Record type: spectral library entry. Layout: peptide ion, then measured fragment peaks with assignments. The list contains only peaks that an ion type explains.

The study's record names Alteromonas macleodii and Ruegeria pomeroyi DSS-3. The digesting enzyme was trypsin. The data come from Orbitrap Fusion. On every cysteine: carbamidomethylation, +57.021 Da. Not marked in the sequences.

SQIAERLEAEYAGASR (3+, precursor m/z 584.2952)
pic 158.092 intensité 41 (y1-NH3)
pic 173.092 intensité 28 (internal-AE-CO)
pic 175.119 intensité 110 (y1)
pic 188.103 intensité 38 (a2)
pic 198.087 intensité 34 (b2-H2O)
pic 199.071 intensité 93 (b2-NH3)
pic 201.087 intensité 47 (internal-AE)
pic 216.098 intensité 713 (b2)
pic 245.124 intensité 62 (y2-NH3)
pic 329.181 intensité 59 (b3)
pic 333.188 intensité 31 (y3)
pic 357.187 intensité 27 (internal-AER)
pic 373.182 intensité 29 (y4-NH3)
pic 390.209 intensité 273 (y4)
pic 461.246 intensité 259 (y5)
pic 470.271 intensité 35 (internal-IAER)
pic 611.811 intensité 96 (y11^2)
pic 624.309 intensité 226 (y6)
pic 676.333 intensité 108 (y12^2)
pic 702.846 intensité 38 (y13-H2O^2)
pic 711.851 intensité 665 (y13^2)
pic 753.351 intensité 83 (y7)
pic 759.387 intensité 49 (y14-H2O^2)
pic 768.393 intensité 1000 (y14^2)
pic 823.909 intensité 111 (y15-NH3^2)
pic 927.487 intensité 46 (b8)
pic 953.431 intensité 59 (y9)
pic 998.526 intensité 32 (b9)
pic 1066.516 intensité 59 (y10)
pic 1099.573 intensité 30 (a10)
pic 1127.567 intensité 102 (b10)
Conf.: 0.99

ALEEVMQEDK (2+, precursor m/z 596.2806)
pic 157.134 intensité 1000 (a2)
pic 185.128 intensité 550 (b2)
pic 241.082 intensité 110 (internal-EE-H2O)
pic 259.092 intensité 165 (internal-EE)
pic 260.107 intensité 105 (internal-MQ)
pic 262.139 intensité 150 (y2)
pic 314.172 intensité 89 (b3)
pic 340.150 intensité 118 (internal-EEV-H2O)
pic 358.160 intensité 95 (internal-EEV)
pic 373.172 intensité 147 (y3-H2O)
pic 391.184 intensité 124 (y3)
pic 501.230 intensité 120 (y4-H2O)
pic 502.214 intensité 178 (y4-NH3)
pic 519.242 intensité 166 (y4)
pic 650.280 intensité 389 (y5)
pic 749.351 intensité 252 (y6)
pic 878.391 intensité 254 (y7)
pic 989.417 intensité 94 (y8-H2O)
pic 1007.434 intensité 316 (y8)
Conf.: 0.99

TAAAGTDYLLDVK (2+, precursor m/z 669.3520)
pic 155.081 intensité 53 (b2-H2O)
pic 173.092 intensité 1000 (b2)
pic 200.102 intensité 50 (internal-AAG)
pic 214.118 intensité 47 (internal-AAA)
pic 226.118 intensité 83 (b3-H2O)
pic 244.129 intensité 581 (b3)
pic 246.181 intensité 237 (y2)
pic 297.155 intensité 73 (b4-H2O)
pic 315.166 intensité 61 (b4)
pic 342.204 intensité 48 (internal-LLD)
pic 361.208 intensité 178 (y3)
pic 392.182 intensité 51 (internal-DYL)
pic 474.292 intensité 167 (y4)
pic 587.376 intensité 103 (y5)
pic 750.440 intensité 145 (y6)
pic 865.467 intensité 125 (y7)
pic 966.514 intensité 75 (y8)
pic 1005.526 intensité 56 (y9-H2O)
pic 1023.534 intensité 345 (y9)
pic 1094.572 intensité 219 (y10)
pic 1165.608 intensité 181 (y11)
Conf.: 0.99

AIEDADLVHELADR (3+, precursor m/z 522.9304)
pic 157.133 intensité 1000 (a2)
pic 175.119 intensité 385 (y1)
pic 185.128 intensité 231 (b2)
pic 187.071 intensité 89 (internal-DA)
pic 227.066 intensité 66 (internal-ED-H2O)
pic 245.077 intensité 95 (internal-ED)
pic 267.108 intensité 74 (internal-HE)
pic 300.155 intensité 63 (internal-ADL)
pic 302.098 intensité 175 (internal-DAD)
pic 361.183 intensité 93 (y3)
pic 370.687 intensité 313 (y6^2)
pic 415.182 intensité 66 (internal-DADL)
pic 420.222 intensité 74 (y7^2)
pic 431.141 intensité 116 (internal-EDAD)
pic 474.267 intensité 220 (y4)
pic 476.764 intensité 54 (y8^2)
pic 534.278 intensité 64 (y9^2)
pic 569.796 intensité 93 (y10^2)
pic 603.309 intensité 288 (y5)
pic 627.309 intensité 82 (y11^2)
pic 682.824 intensité 103 (y12-H2O^2)
pic 691.829 intensité 130 (y12^2)
pic 740.367 intensité 697 (y6)
pic 839.436 intensité 304 (y7)
pic 952.522 intensité 91 (y8)
pic 1067.548 intensité 70 (y9)
Conf.: 0.99